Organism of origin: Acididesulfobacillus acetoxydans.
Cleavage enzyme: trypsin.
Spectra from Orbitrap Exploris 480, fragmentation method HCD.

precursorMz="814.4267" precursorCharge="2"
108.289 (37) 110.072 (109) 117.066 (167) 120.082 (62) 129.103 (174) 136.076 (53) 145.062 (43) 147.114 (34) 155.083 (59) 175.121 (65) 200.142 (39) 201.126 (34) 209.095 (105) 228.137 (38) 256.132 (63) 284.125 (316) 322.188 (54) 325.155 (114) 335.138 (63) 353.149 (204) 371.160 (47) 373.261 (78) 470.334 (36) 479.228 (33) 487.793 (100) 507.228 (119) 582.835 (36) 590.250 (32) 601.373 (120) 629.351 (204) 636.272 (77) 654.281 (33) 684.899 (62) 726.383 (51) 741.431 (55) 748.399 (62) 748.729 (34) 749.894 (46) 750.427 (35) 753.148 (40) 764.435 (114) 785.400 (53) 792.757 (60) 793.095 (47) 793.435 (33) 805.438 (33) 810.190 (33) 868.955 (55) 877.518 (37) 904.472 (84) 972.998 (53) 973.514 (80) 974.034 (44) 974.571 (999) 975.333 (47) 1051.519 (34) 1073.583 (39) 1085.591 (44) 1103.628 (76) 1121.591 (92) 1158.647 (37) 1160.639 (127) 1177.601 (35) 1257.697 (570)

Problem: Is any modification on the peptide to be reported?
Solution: No, none.

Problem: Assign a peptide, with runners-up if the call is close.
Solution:
- EPGSPGEPLYLDVVR (prob. 99%)

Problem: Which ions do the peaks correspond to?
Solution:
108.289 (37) [unknown] 110.072 (109) [unknown] 117.066 (167) [int. GS-CO] 120.082 (62) [unknown] 129.103 (174) [unknown] 136.076 (53) [immonium Y] 145.062 (43) [int. GS] 147.114 (34) [unknown] 155.083 (59) [int. PG] 175.121 (65) [y1] 200.142 (39) [unknown] 201.126 (34) [unknown] 209.095 (105) [b2-H2O] 228.137 (38) [unknown] 256.132 (63) [a3] 284.125 (316) [b3] 322.188 (54) [unknown] 325.155 (114) [unknown] 335.138 (63) [unknown] 353.149 (204) [b4-H2O] 371.160 (47) [b4] 373.261 (78) [y3] 470.334 (36) [unknown] 479.228 (33) [unknown] 487.793 (100) [y8^2] 507.228 (119) [b6-H2O] 582.835 (36) [unknown] 590.250 (32) [unknown] 601.373 (120) [y5] 629.351 (204) [y11^2] 636.272 (77) [b7-H2O] 654.281 (33) [b7] 684.899 (62) [unknown] 726.383 (51) [unknown] 741.431 (55) [unknown] 748.399 (62) [unknown] 748.729 (34) [unknown] 749.894 (46) [y14^2] 750.427 (35) [unknown] 753.148 (40) [unknown] 764.435 (114) [y6] 785.400 (53) [unknown] 792.757 (60) [unknown] 793.095 (47) [unknown] 793.435 (33) [unknown] 805.438 (33) [precursor-H2O^2] 810.190 (33) [unknown] 868.955 (55) [unknown] 877.518 (37) [y7] 904.472 (84) [unknown] 972.998 (53) [unknown] 973.514 (80) [unknown] 974.034 (44) [unknown] 974.571 (999) [y8] 975.333 (47) [unknown] 1051.519 (34) [unknown] 1073.583 (39) [unknown] 1085.591 (44) [y9-H2O] 1103.628 (76) [y9] 1121.591 (92) [unknown] 1158.647 (37) [unknown] 1160.639 (127) [y10] 1177.601 (35) [unknown] 1257.697 (570) [y11]

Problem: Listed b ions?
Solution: b3, b4 and b7.

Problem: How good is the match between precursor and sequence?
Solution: +8.3 ppm, based on a calculated m/z of 814.4199.